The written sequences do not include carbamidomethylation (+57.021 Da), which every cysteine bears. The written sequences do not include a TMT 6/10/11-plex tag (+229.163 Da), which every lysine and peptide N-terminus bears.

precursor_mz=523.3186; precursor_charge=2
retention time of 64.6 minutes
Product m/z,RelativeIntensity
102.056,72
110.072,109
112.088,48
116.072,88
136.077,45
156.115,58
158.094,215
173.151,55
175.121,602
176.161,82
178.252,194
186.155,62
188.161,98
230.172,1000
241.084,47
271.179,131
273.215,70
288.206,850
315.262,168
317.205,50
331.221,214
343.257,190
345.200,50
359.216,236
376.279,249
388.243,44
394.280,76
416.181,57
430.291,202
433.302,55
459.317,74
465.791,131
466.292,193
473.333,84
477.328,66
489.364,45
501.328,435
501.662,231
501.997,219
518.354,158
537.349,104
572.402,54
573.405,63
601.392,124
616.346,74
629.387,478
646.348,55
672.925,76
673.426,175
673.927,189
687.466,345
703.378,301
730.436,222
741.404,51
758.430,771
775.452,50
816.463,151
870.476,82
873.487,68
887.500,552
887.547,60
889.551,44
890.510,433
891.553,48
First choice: LSAQEIR 98%
Share of listed intensity explained: 52%
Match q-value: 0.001
From protein: GmrSD restriction endonucleases N-terminal domain-containing protein (Dhaf_0643, B8FVS2)
Species: Desulfitobacterium hafniense
Neutral mass: 1044.623 Da
Order not fixed by the main ion series: none
Explained peaks: cleaved tag = 230.172, y2 = 288.206, b5 = 758.430, y1 = 175.121, b4 = 629.387, b3 = 501.328, y6 = 703.378, a5 = 730.436, y1-NH3 = 158.094, b2 = 430.291, b1 = 343.257, a1 = 315.262, y2-NH3 = 271.179, a4 = 601.392, a3 = 473.333, y5 = 616.346, Imm-E = 102.056, int(SAQE) = 416.181, b5-NH3 = 741.404, Imm-R-NH3 = 112.088

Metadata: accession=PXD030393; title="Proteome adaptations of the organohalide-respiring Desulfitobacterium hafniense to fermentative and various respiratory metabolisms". The biological source of the sample is Desulfitobacterium hafniense DCB-2. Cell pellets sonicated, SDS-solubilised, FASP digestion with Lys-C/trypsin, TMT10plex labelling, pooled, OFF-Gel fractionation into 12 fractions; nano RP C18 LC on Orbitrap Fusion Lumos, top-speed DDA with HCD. Sample conditions: strain: DCB-2; material: cells; extract: OFF-Gel peptide fraction; fraction: 04. Peptides were generated by digestion with trypsin. Recorded with HCD fragmentation (instrument: Orbitrap Fusion Lumos).